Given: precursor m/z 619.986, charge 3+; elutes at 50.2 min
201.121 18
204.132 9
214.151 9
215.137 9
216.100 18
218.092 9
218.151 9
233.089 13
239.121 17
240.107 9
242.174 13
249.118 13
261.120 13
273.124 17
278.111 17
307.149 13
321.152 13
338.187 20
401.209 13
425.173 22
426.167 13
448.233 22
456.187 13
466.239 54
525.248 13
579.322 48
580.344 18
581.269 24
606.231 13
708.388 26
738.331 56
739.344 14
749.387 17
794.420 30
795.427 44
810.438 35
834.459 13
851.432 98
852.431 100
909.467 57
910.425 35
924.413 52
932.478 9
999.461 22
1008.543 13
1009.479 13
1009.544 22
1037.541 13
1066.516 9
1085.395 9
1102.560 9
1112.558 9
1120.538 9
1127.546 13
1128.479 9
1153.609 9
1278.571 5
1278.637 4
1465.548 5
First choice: GTHEVVDLGVGSQIQYR
Match confidence: 90%
Other possibilities: none found
Modified residues: none | Theoretical neutral mass: 1856.9381 Da | Explained intensity: 38% | Bonds covered: 7 of 16 | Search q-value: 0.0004 | Stretches of unproven order: G1-E4, V5-D7, G9-G11, S12-Q13, Y16-R17
Fragment matches:
201.121 18 ?
204.132 9 ?
214.151 9 ?
215.137 9 ?
216.100 18 ?
218.092 9 ?
218.151 9 ?
233.089 13 ?
239.121 17 ?
240.107 9 ?
242.174 13 ?
249.118 13 ?
261.120 13 ?
273.124 17 ?
278.111 17 ?
307.149 13 ?
321.152 13 y2-NH3+
338.187 20 y2+
401.209 13 ?
425.173 22 b4+
426.167 13 ?
448.233 22 ?
456.187 13 ?
466.239 54 y3+
525.248 13 ?
579.322 48 y4+
580.344 18 ?
581.269 24 ?
606.231 13 ?
708.388 26 y13-H2O++
738.331 56 b7+
739.344 14 ?
749.387 17 ?
794.420 30 y6+
795.427 44 ?
810.438 35 ?
834.459 13 ?
851.432 98 b8+
852.431 100 b8+ isotope
909.467 57 ?
910.425 35 ?
924.413 52 ?
932.478 9 y8-H2O+
999.461 22 ?
1008.543 13 ?
1009.479 13 ?
1009.544 22 ?
1037.541 13 ?
1066.516 9 ?
1085.395 9 ?
1102.560 9 ?
1112.558 9 ?
1120.538 9 ?
1127.546 13 ?
1128.479 9 ?
1153.609 9 ?
1278.571 5 ?
1278.637 4 ?
1465.548 5 ?

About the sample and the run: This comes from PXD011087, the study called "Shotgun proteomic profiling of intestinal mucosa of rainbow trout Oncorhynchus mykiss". Derived from Oncorhynchus mykiss. Rainbow trout were bath-exposed to Yersinia ruckeri biotype 1 (CSF007-82) or biotype 2 (A7959-11), or mock-exposed to sterile broth, and the posterior intestinal mucosa was sampled to profile proteome changes. Pools of three fish form three biological replicates per group; these runs are the information-dependent acquisition runs at 3 days post exposure. The proteins underwent trypsin digestion. The mass spectrometer used for acquisition was TripleTOF 5600.